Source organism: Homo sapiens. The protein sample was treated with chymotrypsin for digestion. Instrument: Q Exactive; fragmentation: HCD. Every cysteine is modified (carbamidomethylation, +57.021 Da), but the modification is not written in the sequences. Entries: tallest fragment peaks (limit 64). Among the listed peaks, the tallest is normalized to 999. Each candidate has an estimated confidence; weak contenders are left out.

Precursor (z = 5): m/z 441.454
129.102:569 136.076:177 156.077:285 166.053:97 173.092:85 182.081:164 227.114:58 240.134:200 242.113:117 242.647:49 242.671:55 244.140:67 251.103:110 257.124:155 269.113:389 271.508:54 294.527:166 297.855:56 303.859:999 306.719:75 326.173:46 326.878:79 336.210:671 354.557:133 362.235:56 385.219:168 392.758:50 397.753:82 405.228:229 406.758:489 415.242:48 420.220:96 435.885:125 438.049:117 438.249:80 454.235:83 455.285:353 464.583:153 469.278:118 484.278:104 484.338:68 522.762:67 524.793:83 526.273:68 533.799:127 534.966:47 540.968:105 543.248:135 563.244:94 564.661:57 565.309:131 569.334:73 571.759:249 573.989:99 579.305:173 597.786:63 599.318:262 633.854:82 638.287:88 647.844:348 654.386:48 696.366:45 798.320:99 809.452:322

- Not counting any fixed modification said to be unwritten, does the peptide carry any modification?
  No.

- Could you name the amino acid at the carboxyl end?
  It is histidine (H).

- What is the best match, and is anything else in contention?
  RKAKKEAPPMEKPEVVKTH (confidence 0.99)

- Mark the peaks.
  303.859 = b8^3+ | 336.210 = b9^3+ | 406.758 = b7^2+ | 455.285 = b8^2+ | 647.844 = y11^2+ | 809.452 = y7 | 156.077 = y1 | 599.318 = y10^2+ | 405.228 = y7^2+ | 385.219 = y3 | 257.124 = y2 | 464.583 = y12^3+ | 533.799 = y9^2+ | 469.278 = y8^2+ | 438.049 = prec-NH3^5+ | 540.968 = b14^3+ | 573.989 = b15^3+ | 524.793 = y9-H2O^2+ | 633.854 = b11^2+ | 397.753 = b7-H2O^2+ | 438.249 = prec-NH3^5+ 13C | 306.719 = b5^2+ | 569.334 = b10^2+ | 484.338 = b4 | 362.235 = b6-H2O^2+ | 242.671 = b4^2+ | 271.508 = b7^3+ | 242.647 = y4^2+ | 654.386 = internal-PEVVKT | 326.173 = internal-PEV | 696.366 = y12^2+

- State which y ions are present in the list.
  y1, y2, y3, y4, y7, y8, y9, y10, y11 and y12.

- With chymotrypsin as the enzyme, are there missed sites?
  Count: 0.

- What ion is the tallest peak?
  m/z 303.859 is b8^3+: the first 8 residues (RKAKKEAP), charge 3+.

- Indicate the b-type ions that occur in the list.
  b4, b5, b7, b8, b9, b10, b11, b14 and b15.